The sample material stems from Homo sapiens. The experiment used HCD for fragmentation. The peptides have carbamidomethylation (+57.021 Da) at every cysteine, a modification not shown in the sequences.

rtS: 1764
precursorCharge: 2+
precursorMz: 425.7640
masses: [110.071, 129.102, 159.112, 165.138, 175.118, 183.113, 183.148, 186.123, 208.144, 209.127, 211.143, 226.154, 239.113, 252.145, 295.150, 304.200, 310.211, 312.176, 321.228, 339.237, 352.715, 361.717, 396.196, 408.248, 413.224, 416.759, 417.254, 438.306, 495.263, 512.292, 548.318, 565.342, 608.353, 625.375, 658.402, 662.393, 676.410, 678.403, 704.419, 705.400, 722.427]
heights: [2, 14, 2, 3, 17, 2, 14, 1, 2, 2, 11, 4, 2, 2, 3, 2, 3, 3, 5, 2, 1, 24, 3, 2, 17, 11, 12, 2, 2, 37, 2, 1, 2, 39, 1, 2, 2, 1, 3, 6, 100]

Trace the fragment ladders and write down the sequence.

The precursor at m/z 425.7640, charge 2+, has a neutral mass of 849.513 Da.

Reading the y ions from the C-terminus, with water plus a proton (19.018) as the start:
y1 175.118: +156.100 = R
y2 312.176: +137.058 = H
y3 413.224: +101.048 = T
y4 512.292: +99.068 = V
y5 625.375: +113.083 = L/I
y6 722.427: +97.052 = P
Delta mass, final y ion to intact peptide (MH+): 128.09 = K

The b ladder begins at 1.007 (a proton) and is read from the N-terminus:
b2 226.154: +225.147 = maybe K + P; order not shown
b3 339.237: +113.083 = L/I
b4 438.306: +99.069 = V
b6 676.410: +238.104 = maybe H + T; order not shown
End of the b ladder to MH+ - H2O: 156.10 = R

The peptide assignment is KPLVTHR, for which the calculated mass is 849.518 Da. These steps cannot tell L from I.

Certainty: 0.99
Ions assigned:
- y1, 175.118
- y2, 312.176
- y3, 413.224
- y4, 512.292
- y5, 625.375
- y6, 722.427
- y6 2+, 361.717
- b2, 226.154
- b3, 339.237
- b4, 438.306
- b6, 676.410
- y2-NH3, 295.150
- y3-NH3, 396.196
- y4-NH3, 495.263
- y5-NH3, 608.353
- y6-H2O, 704.419
- y6-NH3, 705.400
- y6-H2O 2+, 352.715
- b2-H2O, 208.144
- b2-NH3, 209.127
- b3-H2O, 321.228
- b4-NH3 2+, 211.143
- b6-H2O, 658.402
- precursor-H2O 2+, 416.759
- precursor-NH3 2+, 417.254
- int. TH, 239.113
- int. PLV, 310.211
- int. PLVTH, 548.318
- imm. H, 110.071